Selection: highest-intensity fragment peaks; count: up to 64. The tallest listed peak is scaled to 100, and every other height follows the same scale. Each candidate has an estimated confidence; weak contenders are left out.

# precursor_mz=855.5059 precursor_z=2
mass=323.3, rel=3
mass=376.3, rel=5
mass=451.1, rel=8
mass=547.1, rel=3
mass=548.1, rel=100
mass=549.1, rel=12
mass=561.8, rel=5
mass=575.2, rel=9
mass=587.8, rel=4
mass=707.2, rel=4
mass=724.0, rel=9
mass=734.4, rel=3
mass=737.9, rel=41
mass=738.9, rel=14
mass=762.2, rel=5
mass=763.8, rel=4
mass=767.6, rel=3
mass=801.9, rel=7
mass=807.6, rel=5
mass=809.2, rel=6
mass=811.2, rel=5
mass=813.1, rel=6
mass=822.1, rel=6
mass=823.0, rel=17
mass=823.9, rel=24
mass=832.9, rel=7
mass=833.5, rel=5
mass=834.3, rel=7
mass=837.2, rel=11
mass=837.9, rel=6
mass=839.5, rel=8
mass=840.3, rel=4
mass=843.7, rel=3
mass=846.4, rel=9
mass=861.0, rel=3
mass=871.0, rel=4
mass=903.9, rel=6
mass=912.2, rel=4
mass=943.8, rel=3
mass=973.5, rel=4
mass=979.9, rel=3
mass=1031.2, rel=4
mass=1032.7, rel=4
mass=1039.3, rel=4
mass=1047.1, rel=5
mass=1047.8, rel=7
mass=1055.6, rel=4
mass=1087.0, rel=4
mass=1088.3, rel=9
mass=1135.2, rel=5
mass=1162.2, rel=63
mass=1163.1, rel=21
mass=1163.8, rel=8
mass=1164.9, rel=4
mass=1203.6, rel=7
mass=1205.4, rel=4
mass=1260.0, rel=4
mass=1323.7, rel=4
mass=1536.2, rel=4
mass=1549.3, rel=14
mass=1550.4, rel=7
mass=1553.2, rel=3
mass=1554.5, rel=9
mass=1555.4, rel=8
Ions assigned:
376.3 → b(1)
451.1 → y(1)
547.1 → a(4)
548.1 → y(2)
549.1 → y(2) M+1
575.2 → b(4)
737.9 → b(5)
738.9 → b(5) M+1
762.2 → y(4)
846.4 → parent-H2O++
1162.2 → b(9)
1163.1 → b(9) M+1
Candidates:
1. (tmtpro)-AGAAYLPVDPK(tmtpro) - very high, 99%
PTMs: a TMTpro tag on the N-terminus and a TMTpro tag on K11; Share of listed intensity explained: 48%; Bond coverage: 6 of 10; Measured neutral mass: 1708.997 Da; Residues whose order the peaks leave open: G2-A4, L6-P7, V8-D9

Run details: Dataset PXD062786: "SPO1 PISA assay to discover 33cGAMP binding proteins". Sample: Bacillus phage SPO1. The sample: material: phage-infected cell lysate; extract: soluble protein after heat treatment (PISA); multiplexed conditions: buffer control, 3′3′-cGAMP 200 µM, 3′3′-cGG 200 µM; heat gradient 48–58 °C. The peptides come from proteins digested with trypsin. The peptide ions were fragmented by CID; the mass spectrometer was Orbitrap Eclipse. Low-resolution MS/MS; allow 0.5 m/z on fragment masses.